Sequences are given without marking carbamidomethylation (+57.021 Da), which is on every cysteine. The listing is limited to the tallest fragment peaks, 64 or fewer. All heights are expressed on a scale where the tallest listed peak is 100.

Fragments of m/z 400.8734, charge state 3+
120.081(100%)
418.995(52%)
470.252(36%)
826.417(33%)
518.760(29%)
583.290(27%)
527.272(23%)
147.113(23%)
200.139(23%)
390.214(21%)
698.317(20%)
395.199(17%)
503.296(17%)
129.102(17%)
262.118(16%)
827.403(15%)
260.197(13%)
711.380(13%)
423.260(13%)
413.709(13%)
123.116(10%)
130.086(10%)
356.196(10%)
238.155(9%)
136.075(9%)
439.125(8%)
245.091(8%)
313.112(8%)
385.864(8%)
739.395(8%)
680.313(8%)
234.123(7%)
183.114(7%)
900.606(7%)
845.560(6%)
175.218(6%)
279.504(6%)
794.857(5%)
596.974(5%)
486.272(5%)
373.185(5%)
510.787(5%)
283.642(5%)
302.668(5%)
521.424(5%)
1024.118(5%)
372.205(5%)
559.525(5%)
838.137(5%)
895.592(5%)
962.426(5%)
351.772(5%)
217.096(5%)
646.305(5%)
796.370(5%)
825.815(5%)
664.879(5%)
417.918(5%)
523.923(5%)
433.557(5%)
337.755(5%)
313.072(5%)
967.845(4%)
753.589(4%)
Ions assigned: 147.113 (y_1 +K), 260.197 (y_2 +L), 423.260 (y_3 +Y), 583.290 (y_4 +C), 698.317 (y_5 +D), 390.214 (b_3 +KFN), 503.296 (b_4 +I), 129.102 (y_1-H2O), 130.086 (y_1-NH3), 372.205 (b_3-H2O), 373.185 (b_3-NH3), 486.272 (b_4-NH3), 395.199 (p-NH3³⁺), 234.123 (FN-CO internal), 262.118 (FN internal), 439.125 (DCY internal), 120.081 (Imm-F), 136.075 (Imm-Y)
Putative peptide: KFNIDCYLK
Probability: 0.99
Lower-ranked matches: none close
Molecular formula: C55H85N13O15S | Monoisotopic mass: 1199.6009 Da | Precursor error: -2.1 ppm | Matched intensity: 43% | Cleavages seen: 6 of 8 | Protein's organism: Schizosaccharomyces pombe | Order not fixed by the main ion series: K1-N3

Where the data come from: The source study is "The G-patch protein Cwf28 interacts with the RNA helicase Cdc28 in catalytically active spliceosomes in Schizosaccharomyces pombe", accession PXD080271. Material from Schizosaccharomyces pombe was analysed. Conditions of this sample: strain: h- cwf28-TAP::KanMX4; genotype: Cwf28 C-terminally TAP-tagged; material: tandem affinity purification eluate from cells; treatment: bait: Cwf28-TAP; medium: YE + 5S, 32 °C; extract: tandem affinity purification, tryptic digest. enzyme=trypsin. Mass spectrometer: LTQ Orbitrap Elite. Fragmentation method: HCD.